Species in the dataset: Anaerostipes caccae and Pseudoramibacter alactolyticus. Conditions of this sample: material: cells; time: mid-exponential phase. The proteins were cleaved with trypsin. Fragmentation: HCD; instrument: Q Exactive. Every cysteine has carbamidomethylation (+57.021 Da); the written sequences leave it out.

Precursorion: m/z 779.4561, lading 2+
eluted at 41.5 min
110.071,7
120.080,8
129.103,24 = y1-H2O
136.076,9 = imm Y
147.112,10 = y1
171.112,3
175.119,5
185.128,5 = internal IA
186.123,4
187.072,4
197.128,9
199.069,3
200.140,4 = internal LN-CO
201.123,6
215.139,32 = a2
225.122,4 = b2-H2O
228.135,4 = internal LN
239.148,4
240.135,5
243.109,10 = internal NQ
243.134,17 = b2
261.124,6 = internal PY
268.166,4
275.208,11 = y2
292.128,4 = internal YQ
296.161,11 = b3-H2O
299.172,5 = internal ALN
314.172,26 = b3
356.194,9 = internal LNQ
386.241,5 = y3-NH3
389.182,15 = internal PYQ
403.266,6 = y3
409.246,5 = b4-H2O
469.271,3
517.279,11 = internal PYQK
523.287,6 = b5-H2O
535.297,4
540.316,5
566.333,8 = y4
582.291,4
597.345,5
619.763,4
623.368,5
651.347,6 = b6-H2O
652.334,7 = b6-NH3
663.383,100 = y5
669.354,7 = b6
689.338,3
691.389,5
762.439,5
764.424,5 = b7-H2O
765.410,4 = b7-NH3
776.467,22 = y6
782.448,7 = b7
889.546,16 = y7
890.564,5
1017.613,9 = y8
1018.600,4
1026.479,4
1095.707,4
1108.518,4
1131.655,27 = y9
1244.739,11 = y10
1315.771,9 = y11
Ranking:
1) EIALNQLIPYQKK (prob. 99%)
Chemical formula: C72H120N18O20; Error: +3.2 ppm; Matched intensity: 79%; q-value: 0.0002; Precursor neutral mass: 1556.898 Da